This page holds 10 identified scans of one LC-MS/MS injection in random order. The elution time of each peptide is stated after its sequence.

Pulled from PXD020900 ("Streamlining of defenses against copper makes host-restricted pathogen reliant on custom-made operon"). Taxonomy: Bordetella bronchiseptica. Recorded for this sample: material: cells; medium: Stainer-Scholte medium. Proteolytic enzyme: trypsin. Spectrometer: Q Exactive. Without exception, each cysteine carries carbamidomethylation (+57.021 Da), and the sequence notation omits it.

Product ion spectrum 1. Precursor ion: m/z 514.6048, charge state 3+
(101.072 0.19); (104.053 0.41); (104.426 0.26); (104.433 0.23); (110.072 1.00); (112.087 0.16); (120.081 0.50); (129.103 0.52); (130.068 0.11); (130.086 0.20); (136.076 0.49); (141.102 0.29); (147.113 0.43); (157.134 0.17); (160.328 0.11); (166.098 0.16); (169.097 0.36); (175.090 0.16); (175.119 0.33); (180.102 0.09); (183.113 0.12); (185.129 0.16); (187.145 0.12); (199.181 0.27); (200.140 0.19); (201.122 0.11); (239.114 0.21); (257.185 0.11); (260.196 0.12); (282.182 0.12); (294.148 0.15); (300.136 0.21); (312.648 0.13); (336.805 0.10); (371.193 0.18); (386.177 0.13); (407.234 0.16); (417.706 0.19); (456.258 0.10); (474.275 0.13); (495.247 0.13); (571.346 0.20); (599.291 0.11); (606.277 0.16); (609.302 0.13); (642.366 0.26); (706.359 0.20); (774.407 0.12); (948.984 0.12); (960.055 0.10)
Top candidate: HTFHTLVPAMLM(+15.99)K - 98%
Matched peaks:
(101.072 0.19) <none>; (104.053 0.41) <immonium M>; (104.426 0.26) <none>; (104.433 0.23) <none>; (110.072 1.00) <immonium H>; (112.087 0.16) <none>; (120.081 0.50) <immonium F>; (129.103 0.52) <y1-18>; (130.068 0.11) <none>; (130.086 0.20) <y1-17>; (136.076 0.49) <none>; (141.102 0.29) <none>; (147.113 0.43) <y1>; (157.134 0.17) <none>; (160.328 0.11) <none>; (166.098 0.16) <none>; (169.097 0.36) <none>; (175.090 0.16) <none>; (175.119 0.33) <none>; (180.102 0.09) <none>; (183.113 0.12) <none>; (185.129 0.16) <none>; (187.145 0.12) <none>; (199.181 0.27) <none>; (200.140 0.19) <none>; (201.122 0.11) <none>; (239.114 0.21) <b2>; (257.185 0.11) <none>; (260.196 0.12) <none>; (282.182 0.12) <none>; (294.148 0.15) <y2>; (300.136 0.21) <internal PAM>; (312.648 0.13) <b5(2+)>; (336.805 0.10) <none>; (371.193 0.18) <none>; (386.177 0.13) <b3>; (407.234 0.16) <y3>; (417.706 0.19) <none>; (456.258 0.10) <none>; (474.275 0.13) <y4-64>; (495.247 0.13) <none>; (571.346 0.20) <none>; (599.291 0.11) <none>; (606.277 0.16) <b5-18>; (609.302 0.13) <y5>; (642.366 0.26) <y6-64>; (706.359 0.20) <y6>; (774.407 0.12) <none>; (948.984 0.12) <none>; (960.055 0.10) <none>
Retention time: 120.7 min

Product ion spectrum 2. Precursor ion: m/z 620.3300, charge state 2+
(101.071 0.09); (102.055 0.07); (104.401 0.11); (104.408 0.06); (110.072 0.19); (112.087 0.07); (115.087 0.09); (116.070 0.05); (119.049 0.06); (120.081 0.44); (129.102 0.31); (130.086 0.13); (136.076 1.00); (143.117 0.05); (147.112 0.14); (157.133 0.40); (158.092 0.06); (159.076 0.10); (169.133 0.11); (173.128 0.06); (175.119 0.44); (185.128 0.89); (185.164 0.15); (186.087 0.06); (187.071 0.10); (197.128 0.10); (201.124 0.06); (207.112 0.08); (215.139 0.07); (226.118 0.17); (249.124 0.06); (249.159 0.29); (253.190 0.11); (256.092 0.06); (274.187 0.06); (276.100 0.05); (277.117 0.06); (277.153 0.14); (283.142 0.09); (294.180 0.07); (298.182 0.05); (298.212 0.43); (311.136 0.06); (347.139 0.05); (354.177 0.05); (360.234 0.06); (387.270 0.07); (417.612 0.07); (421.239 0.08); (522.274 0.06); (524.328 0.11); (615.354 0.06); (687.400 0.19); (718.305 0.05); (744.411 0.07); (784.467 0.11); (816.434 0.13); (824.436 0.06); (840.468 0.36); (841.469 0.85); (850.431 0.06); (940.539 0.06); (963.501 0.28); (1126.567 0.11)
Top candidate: IYFEYHLVR - 99%
Matched peaks:
(101.071 0.09) <none>; (102.055 0.07) <immonium E>; (104.401 0.11) <none>; (104.408 0.06) <none>; (110.072 0.19) <immonium H>; (112.087 0.07) <immonium R-17>; (115.087 0.09) <none>; (116.070 0.05) <none>; (119.049 0.06) <none>; (120.081 0.44) <immonium F>; (129.102 0.31) <none>; (130.086 0.13) <none>; (136.076 1.00) <immonium Y>; (143.117 0.05) <none>; (147.112 0.14) <none>; (157.133 0.40) <none>; (158.092 0.06) <y1-17>; (159.076 0.10) <none>; (169.133 0.11) <none>; (173.128 0.06) <none>; (175.119 0.44) <y1>; (185.128 0.89) <none>; (185.164 0.15) <none>; (186.087 0.06) <none>; (187.071 0.10) <none>; (197.128 0.10) <none>; (201.124 0.06) <none>; (207.112 0.08) <none>; (215.139 0.07) <none>; (226.118 0.17) <none>; (249.124 0.06) <none>; (249.159 0.29) <a2>; (253.190 0.11) <none>; (256.092 0.06) <none>; (274.187 0.06) <y2>; (276.100 0.05) <none>; (277.117 0.06) <none>; (277.153 0.14) <b2>; (283.142 0.09) <none>; (294.180 0.07) <none>; (298.182 0.05) <none>; (298.212 0.43) <none>; (311.136 0.06) <none>; (347.139 0.05) <none>; (354.177 0.05) <none>; (360.234 0.06) <none>; (387.270 0.07) <y3>; (417.612 0.07) <none>; (421.239 0.08) <none>; (522.274 0.06) <none>; (524.328 0.11) <y4>; (615.354 0.06) <none>; (687.400 0.19) <none>; (718.305 0.05) <none>; (744.411 0.07) <none>; (784.467 0.11) <none>; (816.434 0.13) <y6>; (824.436 0.06) <none>; (840.468 0.36) <none>; (841.469 0.85) <none>; (850.431 0.06) <none>; (940.539 0.06) <none>; (963.501 0.28) <y7>; (1126.567 0.11) <y8>
Retention time: 136.9 min

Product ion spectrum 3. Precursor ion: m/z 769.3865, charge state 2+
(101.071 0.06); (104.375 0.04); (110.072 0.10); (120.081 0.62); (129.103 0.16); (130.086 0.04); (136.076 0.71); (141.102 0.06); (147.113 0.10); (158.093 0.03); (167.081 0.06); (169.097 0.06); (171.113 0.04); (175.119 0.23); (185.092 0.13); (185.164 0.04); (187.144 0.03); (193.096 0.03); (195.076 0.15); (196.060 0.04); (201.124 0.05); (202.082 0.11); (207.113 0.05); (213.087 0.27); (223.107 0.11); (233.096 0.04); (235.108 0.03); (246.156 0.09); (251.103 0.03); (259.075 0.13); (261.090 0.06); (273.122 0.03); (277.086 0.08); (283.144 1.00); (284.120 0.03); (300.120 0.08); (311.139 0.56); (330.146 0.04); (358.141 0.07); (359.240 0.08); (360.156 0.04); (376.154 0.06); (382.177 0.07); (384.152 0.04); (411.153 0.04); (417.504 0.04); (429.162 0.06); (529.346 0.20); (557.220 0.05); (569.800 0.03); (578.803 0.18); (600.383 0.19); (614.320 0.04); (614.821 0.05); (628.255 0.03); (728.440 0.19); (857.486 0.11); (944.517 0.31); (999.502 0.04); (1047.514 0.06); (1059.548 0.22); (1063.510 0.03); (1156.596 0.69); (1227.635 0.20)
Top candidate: FYAPDSEQAGLLAR - 99%
Matched peaks:
(101.071 0.06) <immonium Q>; (104.375 0.04) <none>; (110.072 0.10) <none>; (120.081 0.62) <immonium F>; (129.103 0.16) <none>; (130.086 0.04) <none>; (136.076 0.71) <immonium Y>; (141.102 0.06) <internal AP-28>; (147.113 0.10) <none>; (158.093 0.03) <y1-17>; (167.081 0.06) <none>; (169.097 0.06) <internal AP>; (171.113 0.04) <internal GL>; (175.119 0.23) <y1>; (185.092 0.13) <internal PD-28>; (185.164 0.04) <none>; (187.144 0.03) <none>; (193.096 0.03) <none>; (195.076 0.15) <none>; (196.060 0.04) <none>; (201.124 0.05) <none>; (202.082 0.11) <none>; (207.113 0.05) <internal YA-28>; (213.087 0.27) <internal PD>; (223.107 0.11) <none>; (233.096 0.04) <none>; (235.108 0.03) <internal YA>; (246.156 0.09) <y2>; (251.103 0.03) <none>; (259.075 0.13) <none>; (261.090 0.06) <none>; (273.122 0.03) <none>; (277.086 0.08) <none>; (283.144 1.00) <a2>; (284.120 0.03) <none>; (300.120 0.08) <internal PDS>; (311.139 0.56) <b2>; (330.146 0.04) <none>; (358.141 0.07) <none>; (359.240 0.08) <y3>; (360.156 0.04) <none>; (376.154 0.06) <none>; (382.177 0.07) <b3>; (384.152 0.04) <none>; (411.153 0.04) <none>; (417.504 0.04) <none>; (429.162 0.06) <internal PDSE>; (529.346 0.20) <y5>; (557.220 0.05) <internal PDSEQ>; (569.800 0.03) <y11-18(2+)>; (578.803 0.18) <y11(2+)>; (600.383 0.19) <y6>; (614.320 0.04) <y12(2+)>; (614.821 0.05) <y12(2+)+i>; (628.255 0.03) <internal PDSEQA>; (728.440 0.19) <y7>; (857.486 0.11) <y8>; (944.517 0.31) <y9>; (999.502 0.04) <none>; (1047.514 0.06) <none>; (1059.548 0.22) <y10>; (1063.510 0.03) <none>; (1156.596 0.69) <y11>; (1227.635 0.20) <y12>
Retention time: 152.0 min

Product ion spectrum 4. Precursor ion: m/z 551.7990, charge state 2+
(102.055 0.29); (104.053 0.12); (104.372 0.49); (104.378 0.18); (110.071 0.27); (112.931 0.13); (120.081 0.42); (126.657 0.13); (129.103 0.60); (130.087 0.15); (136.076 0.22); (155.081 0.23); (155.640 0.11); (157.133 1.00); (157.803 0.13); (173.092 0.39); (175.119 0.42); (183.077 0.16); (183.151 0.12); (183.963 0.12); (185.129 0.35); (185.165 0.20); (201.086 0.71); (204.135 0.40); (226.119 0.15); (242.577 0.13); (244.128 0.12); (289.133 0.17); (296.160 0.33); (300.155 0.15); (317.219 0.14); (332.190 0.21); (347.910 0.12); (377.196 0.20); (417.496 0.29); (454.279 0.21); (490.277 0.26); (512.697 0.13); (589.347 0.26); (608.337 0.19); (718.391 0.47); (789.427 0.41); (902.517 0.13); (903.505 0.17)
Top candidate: EALAEVIAMR - 99%
Matched peaks:
(102.055 0.29) <a1>; (104.053 0.12) <immonium M>; (104.372 0.49) <none>; (104.378 0.18) <none>; (110.071 0.27) <none>; (112.931 0.13) <none>; (120.081 0.42) <none>; (126.657 0.13) <none>; (129.103 0.60) <none>; (130.087 0.15) <none>; (136.076 0.22) <none>; (155.081 0.23) <none>; (155.640 0.11) <none>; (157.133 1.00) <none>; (157.803 0.13) <none>; (173.092 0.39) <a2>; (175.119 0.42) <y1>; (183.077 0.16) <b2-18>; (183.151 0.12) <none>; (183.963 0.12) <none>; (185.129 0.35) <none>; (185.165 0.20) <none>; (201.086 0.71) <b2>; (204.135 0.40) <none>; (226.119 0.15) <none>; (242.577 0.13) <none>; (244.128 0.12) <none>; (289.133 0.17) <y2-17>; (296.160 0.33) <b3-18>; (300.155 0.15) <internal AEV>; (317.219 0.14) <none>; (332.190 0.21) <none>; (347.910 0.12) <none>; (377.196 0.20) <y3>; (417.496 0.29) <none>; (454.279 0.21) <none>; (490.277 0.26) <y4>; (512.697 0.13) <none>; (589.347 0.26) <y5>; (608.337 0.19) <none>; (718.391 0.47) <y6>; (789.427 0.41) <y7>; (902.517 0.13) <y8>; (903.505 0.17) <none>
Retention time: 157.6 min

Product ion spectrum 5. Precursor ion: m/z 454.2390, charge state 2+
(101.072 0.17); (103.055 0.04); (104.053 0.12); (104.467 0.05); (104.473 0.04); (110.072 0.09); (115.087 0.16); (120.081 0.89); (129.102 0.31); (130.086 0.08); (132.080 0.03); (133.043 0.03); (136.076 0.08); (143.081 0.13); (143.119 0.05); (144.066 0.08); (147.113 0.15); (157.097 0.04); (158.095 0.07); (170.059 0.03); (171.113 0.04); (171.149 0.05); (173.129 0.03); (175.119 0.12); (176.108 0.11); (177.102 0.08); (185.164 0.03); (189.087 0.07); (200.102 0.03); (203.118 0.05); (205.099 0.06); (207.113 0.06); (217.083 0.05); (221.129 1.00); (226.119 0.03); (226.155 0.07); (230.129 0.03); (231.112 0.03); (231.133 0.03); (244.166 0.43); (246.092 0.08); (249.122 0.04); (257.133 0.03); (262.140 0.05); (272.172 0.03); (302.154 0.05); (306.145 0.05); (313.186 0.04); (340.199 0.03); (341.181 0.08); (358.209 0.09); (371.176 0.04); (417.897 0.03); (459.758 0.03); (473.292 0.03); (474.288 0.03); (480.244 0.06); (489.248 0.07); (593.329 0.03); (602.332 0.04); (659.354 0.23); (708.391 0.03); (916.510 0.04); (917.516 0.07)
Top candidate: TFGLMNPK - 99%
Matched peaks:
(101.072 0.17) <none>; (103.055 0.04) <none>; (104.053 0.12) <immonium M>; (104.467 0.05) <none>; (104.473 0.04) <none>; (110.072 0.09) <none>; (115.087 0.16) <none>; (120.081 0.89) <immonium F>; (129.102 0.31) <y1-18>; (130.086 0.08) <y1-17>; (132.080 0.03) <none>; (133.043 0.03) <none>; (136.076 0.08) <none>; (143.081 0.13) <none>; (143.119 0.05) <internal GL-28>; (144.066 0.08) <none>; (147.113 0.15) <y1>; (157.097 0.04) <none>; (158.095 0.07) <none>; (170.059 0.03) <none>; (171.113 0.04) <internal GL>; (171.149 0.05) <none>; (173.129 0.03) <none>; (175.119 0.12) <none>; (176.108 0.11) <none>; (177.102 0.08) <internal FG-28>; (185.164 0.03) <none>; (189.087 0.07) <none>; (200.102 0.03) <none>; (203.118 0.05) <none>; (205.099 0.06) <internal FG>; (207.113 0.06) <none>; (217.083 0.05) <none>; (221.129 1.00) <a2>; (226.119 0.03) <none>; (226.155 0.07) <y2-18>; (230.129 0.03) <none>; (231.112 0.03) <b2-18>; (231.133 0.03) <none>; (244.166 0.43) <y2>; (246.092 0.08) <internal MN>; (249.122 0.04) <b2>; (257.133 0.03) <none>; (262.140 0.05) <none>; (272.172 0.03) <none>; (302.154 0.05) <internal GLM>; (306.145 0.05) <b3>; (313.186 0.04) <none>; (340.199 0.03) <y3-18>; (341.181 0.08) <y3-17>; (358.209 0.09) <y3>; (371.176 0.04) <none>; (417.897 0.03) <none>; (459.758 0.03) <none>; (473.292 0.03) <none>; (474.288 0.03) <none>; (480.244 0.06) <none>; (489.248 0.07) <y4>; (593.329 0.03) <none>; (602.332 0.04) <y5>; (659.354 0.23) <y6>; (708.391 0.03) <none>; (916.510 0.04) <none>; (917.516 0.07) <none>
Retention time: 103.7 min

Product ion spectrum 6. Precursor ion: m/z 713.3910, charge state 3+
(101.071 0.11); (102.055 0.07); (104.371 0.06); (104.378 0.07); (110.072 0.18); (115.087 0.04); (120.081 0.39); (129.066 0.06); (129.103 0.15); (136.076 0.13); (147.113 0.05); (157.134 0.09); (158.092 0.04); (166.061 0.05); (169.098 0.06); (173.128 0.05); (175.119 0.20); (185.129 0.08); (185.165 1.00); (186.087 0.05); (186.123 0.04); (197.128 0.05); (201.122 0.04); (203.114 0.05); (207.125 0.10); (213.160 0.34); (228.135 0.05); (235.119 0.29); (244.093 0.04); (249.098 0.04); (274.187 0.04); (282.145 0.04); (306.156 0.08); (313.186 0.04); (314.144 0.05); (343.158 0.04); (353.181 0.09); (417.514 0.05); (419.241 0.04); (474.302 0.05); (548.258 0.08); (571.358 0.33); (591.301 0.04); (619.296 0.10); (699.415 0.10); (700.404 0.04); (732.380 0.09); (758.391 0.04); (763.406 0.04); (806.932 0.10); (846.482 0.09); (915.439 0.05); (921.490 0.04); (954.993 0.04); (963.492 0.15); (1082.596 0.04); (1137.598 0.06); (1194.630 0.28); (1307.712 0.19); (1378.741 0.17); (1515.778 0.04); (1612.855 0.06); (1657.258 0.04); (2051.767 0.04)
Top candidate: VIAGGQPHALGGSFFQPTVVR - 99%
Matched peaks:
(101.071 0.11) <immonium Q>; (102.055 0.07) <none>; (104.371 0.06) <none>; (104.378 0.07) <none>; (110.072 0.18) <immonium H>; (115.087 0.04) <none>; (120.081 0.39) <immonium F>; (129.066 0.06) <internal AG>; (129.103 0.15) <none>; (136.076 0.13) <none>; (147.113 0.05) <none>; (157.134 0.09) <internal IA-28>; (158.092 0.04) <y1-17>; (166.061 0.05) <none>; (169.098 0.06) <none>; (173.128 0.05) <internal TV-28>; (175.119 0.20) <y1>; (185.129 0.08) <internal IA>; (185.165 1.00) <a2>; (186.087 0.05) <internal GQ>; (186.123 0.04) <none>; (197.128 0.05) <none>; (201.122 0.04) <internal TV>; (203.114 0.05) <none>; (207.125 0.10) <internal PH-28>; (213.160 0.34) <b2>; (228.135 0.05) <internal LGG>; (235.119 0.29) <internal PH>; (244.093 0.04) <none>; (249.098 0.04) <none>; (274.187 0.04) <y2>; (282.145 0.04) <none>; (306.156 0.08) <internal PHA>; (313.186 0.04) <none>; (314.144 0.05) <internal AGGQ>; (343.158 0.04) <none>; (353.181 0.09) <none>; (417.514 0.05) <none>; (419.241 0.04) <internal PHAL>; (474.302 0.05) <y4>; (548.258 0.08) <none>; (571.358 0.33) <y5>; (591.301 0.04) <none>; (619.296 0.10) <none>; (699.415 0.10) <y6>; (700.404 0.04) <none>; (732.380 0.09) <none>; (758.391 0.04) <none>; (763.406 0.04) <none>; (806.932 0.10) <y15(2+)>; (846.482 0.09) <y7>; (915.439 0.05) <none>; (921.490 0.04) <none>; (954.993 0.04) <y19-17(2+)>; (963.492 0.15) <y19(2+)>; (1082.596 0.04) <none>; (1137.598 0.06) <y10>; (1194.630 0.28) <y11>; (1307.712 0.19) <y12>; (1378.741 0.17) <y13>; (1515.778 0.04) <y14>; (1612.855 0.06) <y15>; (1657.258 0.04) <none>; (2051.767 0.04) <none>
Retention time: 165.2 min

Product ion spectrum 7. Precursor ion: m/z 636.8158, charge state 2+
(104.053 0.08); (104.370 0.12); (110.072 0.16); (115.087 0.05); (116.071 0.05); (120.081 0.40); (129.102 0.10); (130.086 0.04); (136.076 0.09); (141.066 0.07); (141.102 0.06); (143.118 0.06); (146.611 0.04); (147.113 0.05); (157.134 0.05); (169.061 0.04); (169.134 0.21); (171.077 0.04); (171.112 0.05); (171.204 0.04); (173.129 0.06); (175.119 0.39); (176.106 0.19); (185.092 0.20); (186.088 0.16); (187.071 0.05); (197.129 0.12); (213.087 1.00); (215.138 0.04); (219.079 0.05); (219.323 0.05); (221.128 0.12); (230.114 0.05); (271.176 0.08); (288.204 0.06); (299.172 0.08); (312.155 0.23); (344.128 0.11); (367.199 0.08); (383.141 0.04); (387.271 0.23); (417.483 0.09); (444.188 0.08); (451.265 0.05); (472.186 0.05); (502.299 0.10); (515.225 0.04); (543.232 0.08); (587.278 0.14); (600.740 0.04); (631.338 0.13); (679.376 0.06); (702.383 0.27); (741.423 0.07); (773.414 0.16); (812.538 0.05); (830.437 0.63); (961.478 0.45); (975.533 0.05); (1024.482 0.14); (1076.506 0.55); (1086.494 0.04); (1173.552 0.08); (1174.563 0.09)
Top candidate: VPDMGAAEDVLR - 99%
Matched peaks:
(104.053 0.08) <immonium M>; (104.370 0.12) <none>; (110.072 0.16) <none>; (115.087 0.05) <none>; (116.071 0.05) <none>; (120.081 0.40) <none>; (129.102 0.10) <none>; (130.086 0.04) <none>; (136.076 0.09) <none>; (141.066 0.07) <none>; (141.102 0.06) <none>; (143.118 0.06) <none>; (146.611 0.04) <none>; (147.113 0.05) <none>; (157.134 0.05) <none>; (169.061 0.04) <none>; (169.134 0.21) <a2>; (171.077 0.04) <none>; (171.112 0.05) <none>; (171.204 0.04) <none>; (173.129 0.06) <none>; (175.119 0.39) <y1>; (176.106 0.19) <none>; (185.092 0.20) <internal PD-28>; (186.088 0.16) <none>; (187.071 0.05) <none>; (197.129 0.12) <b2>; (213.087 1.00) <internal PD>; (215.138 0.04) <none>; (219.079 0.05) <none>; (219.323 0.05) <none>; (221.128 0.12) <none>; (230.114 0.05) <none>; (271.176 0.08) <y2-17>; (288.204 0.06) <y2>; (299.172 0.08) <none>; (312.155 0.23) <b3>; (344.128 0.11) <internal PDM>; (367.199 0.08) <none>; (383.141 0.04) <none>; (387.271 0.23) <y3>; (417.483 0.09) <none>; (444.188 0.08) <none>; (451.265 0.05) <none>; (472.186 0.05) <internal PDMGA>; (502.299 0.10) <y4>; (515.225 0.04) <none>; (543.232 0.08) <none>; (587.278 0.14) <y11(2+)>; (600.740 0.04) <none>; (631.338 0.13) <y5>; (679.376 0.06) <none>; (702.383 0.27) <y6>; (741.423 0.07) <none>; (773.414 0.16) <y7>; (812.538 0.05) <none>; (830.437 0.63) <y8>; (961.478 0.45) <y9>; (975.533 0.05) <none>; (1024.482 0.14) <none>; (1076.506 0.55) <y10>; (1086.494 0.04) <none>; (1173.552 0.08) <y11>; (1174.563 0.09) <y11+i>
Retention time: 151.2 min

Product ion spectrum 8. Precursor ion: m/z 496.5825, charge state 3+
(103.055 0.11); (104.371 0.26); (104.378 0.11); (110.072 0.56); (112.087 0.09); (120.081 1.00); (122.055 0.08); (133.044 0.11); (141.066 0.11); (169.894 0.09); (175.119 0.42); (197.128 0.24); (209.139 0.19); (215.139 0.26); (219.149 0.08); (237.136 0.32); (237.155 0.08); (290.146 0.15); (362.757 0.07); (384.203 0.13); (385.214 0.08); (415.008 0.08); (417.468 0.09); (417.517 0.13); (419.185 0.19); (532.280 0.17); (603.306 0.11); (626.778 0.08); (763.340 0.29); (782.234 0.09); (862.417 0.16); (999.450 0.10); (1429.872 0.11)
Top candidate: ELFVHVCALEDR - 99%
Matched peaks:
(103.055 0.11) <none>; (104.371 0.26) <none>; (104.378 0.11) <none>; (110.072 0.56) <immonium H>; (112.087 0.09) <immonium R-17>; (120.081 1.00) <immonium F>; (122.055 0.08) <none>; (133.044 0.11) <immonium C(cam)>; (141.066 0.11) <none>; (169.894 0.09) <none>; (175.119 0.42) <y1>; (197.128 0.24) <none>; (209.139 0.19) <internal VH-28>; (215.139 0.26) <a2>; (219.149 0.08) <none>; (237.136 0.32) <internal VH>; (237.155 0.08) <none>; (290.146 0.15) <y2>; (362.757 0.07) <none>; (384.203 0.13) <internal FVH>; (385.214 0.08) <none>; (415.008 0.08) <none>; (417.468 0.09) <none>; (417.517 0.13) <none>; (419.185 0.19) <y3>; (532.280 0.17) <y4>; (603.306 0.11) <y5>; (626.778 0.08) <none>; (763.340 0.29) <y6>; (782.234 0.09) <none>; (862.417 0.16) <y7>; (999.450 0.10) <y8>; (1429.872 0.11) <none>
Retention time: 146.6 min

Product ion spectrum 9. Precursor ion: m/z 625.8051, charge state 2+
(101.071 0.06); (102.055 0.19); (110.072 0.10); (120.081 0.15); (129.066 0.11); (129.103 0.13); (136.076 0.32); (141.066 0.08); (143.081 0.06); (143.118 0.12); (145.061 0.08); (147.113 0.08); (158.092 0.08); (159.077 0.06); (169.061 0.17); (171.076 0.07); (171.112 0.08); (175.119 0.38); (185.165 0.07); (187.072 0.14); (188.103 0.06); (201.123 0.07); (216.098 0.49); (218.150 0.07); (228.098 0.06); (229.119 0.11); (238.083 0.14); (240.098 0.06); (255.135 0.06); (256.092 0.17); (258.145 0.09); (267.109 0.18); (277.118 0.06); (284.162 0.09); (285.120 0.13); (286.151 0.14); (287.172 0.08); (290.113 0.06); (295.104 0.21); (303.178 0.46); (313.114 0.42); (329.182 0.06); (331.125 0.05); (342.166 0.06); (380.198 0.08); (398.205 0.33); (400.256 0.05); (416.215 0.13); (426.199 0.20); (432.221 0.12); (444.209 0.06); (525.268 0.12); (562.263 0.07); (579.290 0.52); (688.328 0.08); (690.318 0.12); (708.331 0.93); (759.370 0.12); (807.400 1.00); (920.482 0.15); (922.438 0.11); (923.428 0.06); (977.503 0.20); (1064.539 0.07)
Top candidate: EGSGLVEFEQR - 99%
Matched peaks:
(101.071 0.06) <immonium Q>; (102.055 0.19) <a1>; (110.072 0.10) <none>; (120.081 0.15) <immonium F>; (129.066 0.11) <none>; (129.103 0.13) <none>; (136.076 0.32) <none>; (141.066 0.08) <none>; (143.081 0.06) <none>; (143.118 0.12) <internal GL-28>; (145.061 0.08) <internal GS>; (147.113 0.08) <none>; (158.092 0.08) <y1-17>; (159.077 0.06) <a2>; (169.061 0.17) <b2-18>; (171.076 0.07) <none>; (171.112 0.08) <internal GL>; (175.119 0.38) <y1>; (185.165 0.07) <none>; (187.072 0.14) <b2>; (188.103 0.06) <none>; (201.123 0.07) <internal VE-28>; (216.098 0.49) <none>; (218.150 0.07) <none>; (228.098 0.06) <none>; (229.119 0.11) <internal VE>; (238.083 0.14) <none>; (240.098 0.06) <none>; (255.135 0.06) <none>; (256.092 0.17) <b3-18>; (258.145 0.09) <internal SGL>; (267.109 0.18) <none>; (277.118 0.06) <internal EF>; (284.162 0.09) <none>; (285.120 0.13) <none>; (286.151 0.14) <y2-17>; (287.172 0.08) <none>; (290.113 0.06) <none>; (295.104 0.21) <none>; (303.178 0.46) <y2>; (313.114 0.42) <b4-18>; (329.182 0.06) <none>; (331.125 0.05) <b4>; (342.166 0.06) <none>; (380.198 0.08) <none>; (398.205 0.33) <none>; (400.256 0.05) <none>; (416.215 0.13) <a5>; (426.199 0.20) <b5-18>; (432.221 0.12) <y3>; (444.209 0.06) <b5>; (525.268 0.12) <b6-18>; (562.263 0.07) <y4-17>; (579.290 0.52) <y4>; (688.328 0.08) <none>; (690.318 0.12) <y5-18>; (708.331 0.93) <y5>; (759.370 0.12) <none>; (807.400 1.00) <y6>; (920.482 0.15) <y7>; (922.438 0.11) <none>; (923.428 0.06) <none>; (977.503 0.20) <y8>; (1064.539 0.07) <y9>
Retention time: 113.5 min

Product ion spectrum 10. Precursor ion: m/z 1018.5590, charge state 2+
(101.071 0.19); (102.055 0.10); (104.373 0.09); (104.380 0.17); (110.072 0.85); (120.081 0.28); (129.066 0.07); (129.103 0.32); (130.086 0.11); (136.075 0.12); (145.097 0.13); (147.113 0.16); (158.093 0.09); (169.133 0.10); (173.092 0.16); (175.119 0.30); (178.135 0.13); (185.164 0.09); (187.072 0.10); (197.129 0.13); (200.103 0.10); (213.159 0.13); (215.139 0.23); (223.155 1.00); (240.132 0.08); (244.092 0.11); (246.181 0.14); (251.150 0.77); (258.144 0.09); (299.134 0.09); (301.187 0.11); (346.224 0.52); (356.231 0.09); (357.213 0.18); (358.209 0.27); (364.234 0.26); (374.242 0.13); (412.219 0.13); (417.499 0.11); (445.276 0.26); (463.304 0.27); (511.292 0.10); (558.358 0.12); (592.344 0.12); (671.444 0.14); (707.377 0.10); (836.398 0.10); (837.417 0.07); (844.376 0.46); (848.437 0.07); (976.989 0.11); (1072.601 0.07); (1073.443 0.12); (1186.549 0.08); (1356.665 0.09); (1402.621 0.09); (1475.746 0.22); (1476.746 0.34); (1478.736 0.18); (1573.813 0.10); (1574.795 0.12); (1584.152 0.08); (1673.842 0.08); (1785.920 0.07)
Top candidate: HILVEDEKTANDLLAQVK - 99%
Matched peaks:
(101.071 0.19) <immonium Q>; (102.055 0.10) <immonium E>; (104.373 0.09) <none>; (104.380 0.17) <none>; (110.072 0.85) <immonium H>; (120.081 0.28) <none>; (129.066 0.07) <none>; (129.103 0.32) <y1-18>; (130.086 0.11) <y1-17>; (136.075 0.12) <none>; (145.097 0.13) <internal TA-28>; (147.113 0.16) <y1>; (158.093 0.09) <none>; (169.133 0.10) <none>; (173.092 0.16) <internal TA>; (175.119 0.30) <none>; (178.135 0.13) <none>; (185.164 0.09) <internal LV-28>; (187.072 0.10) <none>; (197.129 0.13) <none>; (200.103 0.10) <internal AQ>; (213.159 0.13) <internal LV>; (215.139 0.23) <none>; (223.155 1.00) <a2>; (240.132 0.08) <internal EK-18>; (244.092 0.11) <none>; (246.181 0.14) <y2>; (251.150 0.77) <b2>; (258.144 0.09) <internal EK>; (299.134 0.09) <none>; (301.187 0.11) <internal KTA>; (346.224 0.52) <b3-18>; (356.231 0.09) <y3-18>; (357.213 0.18) <y3-17>; (358.209 0.27) <none>; (364.234 0.26) <b3>; (374.242 0.13) <y3>; (412.219 0.13) <none>; (417.499 0.11) <none>; (445.276 0.26) <y4>; (463.304 0.27) <b4>; (511.292 0.10) <none>; (558.358 0.12) <y5>; (592.344 0.12) <b5>; (671.444 0.14) <y6>; (707.377 0.10) <b6>; (836.398 0.10) <none>; (837.417 0.07) <none>; (844.376 0.46) <none>; (848.437 0.07) <none>; (976.989 0.11) <none>; (1072.601 0.07) <y10>; (1073.443 0.12) <none>; (1186.549 0.08) <none>; (1356.665 0.09) <none>; (1402.621 0.09) <none>; (1475.746 0.22) <none>; (1476.746 0.34) <none>; (1478.736 0.18) <b13>; (1573.813 0.10) <y14>; (1574.795 0.12) <b14-17>; (1584.152 0.08) <none>; (1673.842 0.08) <none>; (1785.920 0.07) <none>
Retention time: 154.9 min